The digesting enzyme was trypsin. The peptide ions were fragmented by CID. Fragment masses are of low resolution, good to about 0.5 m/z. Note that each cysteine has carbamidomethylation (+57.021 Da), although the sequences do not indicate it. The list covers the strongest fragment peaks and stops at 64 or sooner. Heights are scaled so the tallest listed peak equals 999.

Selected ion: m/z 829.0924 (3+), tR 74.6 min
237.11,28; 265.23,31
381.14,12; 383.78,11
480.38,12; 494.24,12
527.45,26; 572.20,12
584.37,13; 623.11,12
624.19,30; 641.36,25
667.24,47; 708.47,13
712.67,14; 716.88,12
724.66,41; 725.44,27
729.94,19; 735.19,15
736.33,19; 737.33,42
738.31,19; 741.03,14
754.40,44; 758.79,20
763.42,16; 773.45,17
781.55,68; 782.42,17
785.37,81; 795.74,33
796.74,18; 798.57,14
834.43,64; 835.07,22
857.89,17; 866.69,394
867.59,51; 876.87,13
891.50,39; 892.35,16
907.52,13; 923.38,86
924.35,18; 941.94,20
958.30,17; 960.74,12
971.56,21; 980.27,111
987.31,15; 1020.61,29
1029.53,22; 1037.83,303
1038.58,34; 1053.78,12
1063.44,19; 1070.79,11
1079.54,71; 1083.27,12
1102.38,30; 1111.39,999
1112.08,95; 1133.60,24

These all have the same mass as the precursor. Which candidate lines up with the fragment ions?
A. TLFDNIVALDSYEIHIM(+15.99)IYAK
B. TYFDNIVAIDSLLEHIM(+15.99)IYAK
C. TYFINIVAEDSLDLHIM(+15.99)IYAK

B
The b and y ion matches total 10 for A, 19 for B and 13 for C.

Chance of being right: 95%
What each peak is: y7 = 891.50 | y9 = 1133.60 | y13++ = 781.55 | y17++ = 980.27 | y18++ = 1037.83 | y19++ = 1111.39 | y20+++ = 795.74 | b2 = 265.23 | b4 = 527.45 | a2 = 237.11 | y15++ or b15++ = 866.69 | y16++ or b16++ = 923.38 | y7 isotope = 892.35